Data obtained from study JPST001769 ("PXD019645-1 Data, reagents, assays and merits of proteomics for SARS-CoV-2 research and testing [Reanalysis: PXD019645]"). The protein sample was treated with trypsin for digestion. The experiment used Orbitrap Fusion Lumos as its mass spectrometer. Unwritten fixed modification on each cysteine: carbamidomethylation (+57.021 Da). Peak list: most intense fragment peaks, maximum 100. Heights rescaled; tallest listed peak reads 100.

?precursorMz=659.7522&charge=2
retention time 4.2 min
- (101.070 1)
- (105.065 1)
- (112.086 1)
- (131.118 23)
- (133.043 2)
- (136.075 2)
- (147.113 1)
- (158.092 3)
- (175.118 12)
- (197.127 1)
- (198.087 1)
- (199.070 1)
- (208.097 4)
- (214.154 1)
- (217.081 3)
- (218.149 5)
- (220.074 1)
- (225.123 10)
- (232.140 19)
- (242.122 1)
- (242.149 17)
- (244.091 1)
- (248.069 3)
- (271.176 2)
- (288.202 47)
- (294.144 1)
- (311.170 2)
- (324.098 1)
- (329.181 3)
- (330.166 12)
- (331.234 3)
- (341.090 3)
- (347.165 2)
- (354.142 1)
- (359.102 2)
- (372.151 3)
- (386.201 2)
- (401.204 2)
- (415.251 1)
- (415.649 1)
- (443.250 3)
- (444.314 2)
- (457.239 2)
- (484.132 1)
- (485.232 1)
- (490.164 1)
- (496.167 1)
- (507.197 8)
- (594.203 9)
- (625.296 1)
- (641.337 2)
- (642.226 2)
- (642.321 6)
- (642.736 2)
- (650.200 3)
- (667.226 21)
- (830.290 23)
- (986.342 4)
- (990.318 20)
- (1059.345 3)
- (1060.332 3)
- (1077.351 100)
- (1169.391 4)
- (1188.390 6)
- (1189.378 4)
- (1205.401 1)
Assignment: LQSCYCCDGR
ID confidence: 99%
Calculated mass: 1317.4900 Da
Error: -0.1 ppm
Share of listed intensity explained: 64%
Bonds covered: 9 of 9
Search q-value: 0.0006
Measured neutral mass: 1317.490 Da
Residues the ladder does not order: none
Explained peaks: 101.070 = immonium Q; 112.086 = immonium R-NH3; 133.043 = immonium C(cam); 136.075 = immonium Y; 158.092 = y1-NH3; 175.118 = y1; 214.154 = a2; 220.074 = internal SC-CO; 225.123 = b2-NH3; 232.140 = y2; 242.149 = b2; 248.069 = internal SC; 311.170 = b3-H2O; 324.098 = internal CY; 329.181 = b3; 347.165 = y3; 415.649 = y6 2+; 484.132 = internal CYC; 507.197 = y4; 594.203 = y9-H2O 2+; 650.200 = y5-NH3; 667.226 = y5; 830.290 = y6; 990.318 = y7; 1059.345 = y8-H2O; 1060.332 = y8-NH3; 1077.351 = y8; 1188.390 = y9-NH3; 1205.401 = y9